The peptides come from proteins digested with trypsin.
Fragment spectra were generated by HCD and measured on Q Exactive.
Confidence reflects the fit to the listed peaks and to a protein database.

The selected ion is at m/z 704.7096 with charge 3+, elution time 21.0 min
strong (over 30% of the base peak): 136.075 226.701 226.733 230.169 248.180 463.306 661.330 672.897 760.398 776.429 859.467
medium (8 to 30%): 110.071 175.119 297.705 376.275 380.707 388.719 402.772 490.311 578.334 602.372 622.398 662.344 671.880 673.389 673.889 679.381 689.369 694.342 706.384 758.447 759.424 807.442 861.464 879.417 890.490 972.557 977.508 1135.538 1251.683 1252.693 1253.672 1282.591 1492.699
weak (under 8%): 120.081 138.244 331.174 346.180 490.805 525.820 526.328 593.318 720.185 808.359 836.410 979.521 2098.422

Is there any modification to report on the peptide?
Yes. Mods: a TMT 6/10/11-plex tag on the N-terminus and a TMT 6/10/11-plex tag on K15.

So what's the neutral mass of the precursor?
2111.107 Da. Working: subtract the proton mass 1.00728 from the m/z, then multiply by 3.

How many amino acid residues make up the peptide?
It has 15 residues.

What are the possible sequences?
1. [+229.1629]-SNTEVVIYSNPTDSK[+229.1629] - 0.99

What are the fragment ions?
376.275 -> y1, 463.306 -> y2, 578.334 -> y3, 679.381 -> y4, 776.429 -> y5, 388.719 -> y5 2+, 890.490 -> y6, 977.508 -> y7, 1253.672 -> y9, 661.330 -> b4, 760.398 -> b5, 859.467 -> b6, 972.557 -> b7, 662.344 -> y4-NH3, 759.424 -> y5-NH3, 136.075 -> Imm-Y, 230.169 -> whole tag

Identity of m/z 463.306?
m/z 463.306 is assigned as y2, that is, the last 2 residues (SK), charge 1+.